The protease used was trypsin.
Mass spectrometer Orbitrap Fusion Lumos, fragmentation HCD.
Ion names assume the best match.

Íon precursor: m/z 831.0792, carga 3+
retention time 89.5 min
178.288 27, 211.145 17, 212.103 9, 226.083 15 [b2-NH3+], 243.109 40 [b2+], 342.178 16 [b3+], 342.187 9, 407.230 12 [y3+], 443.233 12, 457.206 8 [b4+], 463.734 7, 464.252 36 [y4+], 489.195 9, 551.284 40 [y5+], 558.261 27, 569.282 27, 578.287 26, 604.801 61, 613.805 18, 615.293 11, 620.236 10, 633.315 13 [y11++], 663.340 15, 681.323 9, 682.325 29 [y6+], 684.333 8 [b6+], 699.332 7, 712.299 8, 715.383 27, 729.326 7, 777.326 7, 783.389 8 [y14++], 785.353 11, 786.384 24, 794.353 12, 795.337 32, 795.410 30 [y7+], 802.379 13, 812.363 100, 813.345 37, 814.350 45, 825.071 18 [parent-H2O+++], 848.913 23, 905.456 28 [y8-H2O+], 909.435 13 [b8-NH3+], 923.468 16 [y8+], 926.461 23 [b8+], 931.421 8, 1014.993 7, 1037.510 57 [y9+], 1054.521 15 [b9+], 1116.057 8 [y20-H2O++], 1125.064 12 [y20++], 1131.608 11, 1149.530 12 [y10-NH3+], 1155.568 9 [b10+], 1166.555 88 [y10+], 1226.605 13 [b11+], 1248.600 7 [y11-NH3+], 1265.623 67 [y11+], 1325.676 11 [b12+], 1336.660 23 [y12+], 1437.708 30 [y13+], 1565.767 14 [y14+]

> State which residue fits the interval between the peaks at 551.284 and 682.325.
For a gap of 131.041, the match is methionine (M), with residue mass 131.040.

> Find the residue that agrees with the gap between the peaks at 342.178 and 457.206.
Between the peaks lies a gap of 115.028, matching aspartate (D), for which the residue mass is 115.027.

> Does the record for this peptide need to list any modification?
No reportable modification.

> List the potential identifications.
NQVDINEIQTAVENQLMSGPYK
Est. probability: 99%